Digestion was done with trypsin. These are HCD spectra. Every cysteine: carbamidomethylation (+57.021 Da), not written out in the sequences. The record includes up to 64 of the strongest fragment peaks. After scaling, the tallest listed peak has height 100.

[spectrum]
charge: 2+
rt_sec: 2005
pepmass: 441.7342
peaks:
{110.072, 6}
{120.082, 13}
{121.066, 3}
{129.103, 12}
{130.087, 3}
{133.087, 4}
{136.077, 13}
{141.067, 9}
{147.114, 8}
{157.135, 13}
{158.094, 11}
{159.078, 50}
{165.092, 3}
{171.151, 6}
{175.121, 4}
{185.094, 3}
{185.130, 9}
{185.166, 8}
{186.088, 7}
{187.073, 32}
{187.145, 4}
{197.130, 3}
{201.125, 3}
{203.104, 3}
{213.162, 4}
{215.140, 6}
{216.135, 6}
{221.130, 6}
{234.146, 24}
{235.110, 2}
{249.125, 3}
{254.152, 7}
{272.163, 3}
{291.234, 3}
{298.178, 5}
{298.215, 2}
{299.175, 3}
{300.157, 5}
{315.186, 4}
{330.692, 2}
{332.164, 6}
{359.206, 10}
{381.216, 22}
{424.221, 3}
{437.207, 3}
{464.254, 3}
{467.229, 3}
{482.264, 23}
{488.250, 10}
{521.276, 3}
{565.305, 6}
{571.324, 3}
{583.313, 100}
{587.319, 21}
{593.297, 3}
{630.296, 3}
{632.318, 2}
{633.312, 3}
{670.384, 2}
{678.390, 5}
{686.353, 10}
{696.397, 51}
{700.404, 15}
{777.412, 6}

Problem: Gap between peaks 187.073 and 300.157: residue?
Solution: Measured gap 113.084 versus residue mass 113.084: a match to leucine or isoleucine (L/I).

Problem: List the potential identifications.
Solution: N[Deamidated]AITTFSK (0.99)

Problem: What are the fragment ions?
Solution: 120.082 -> Imm-F | 129.103 -> y1-H2O | 130.087 -> y1-NH3 | 147.114 -> y1 | 157.135 -> int. AI-CO | 159.078 -> a2 | 185.094 -> int. TT-H2O | 185.130 -> int. AI | 187.073 -> b2 | 187.145 -> int. IT-CO | 197.130 -> int. IT-H2O | 203.104 -> int. TT | 215.140 -> int. IT | 216.135 -> y2-H2O | 221.130 -> int. TF-CO | 234.146 -> y2 | 235.110 -> int. FS | 249.125 -> int. TF | 272.163 -> a3 | 300.157 -> b3 | 381.216 -> y3 | 437.207 -> int. TTFS | 464.254 -> y4-H2O | 482.264 -> y4 | 565.305 -> y5-H2O | 583.313 -> y5 | 678.390 -> y6-H2O | 696.397 -> y6

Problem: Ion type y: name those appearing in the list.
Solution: y1, y2, y3, y4, y5 and y6.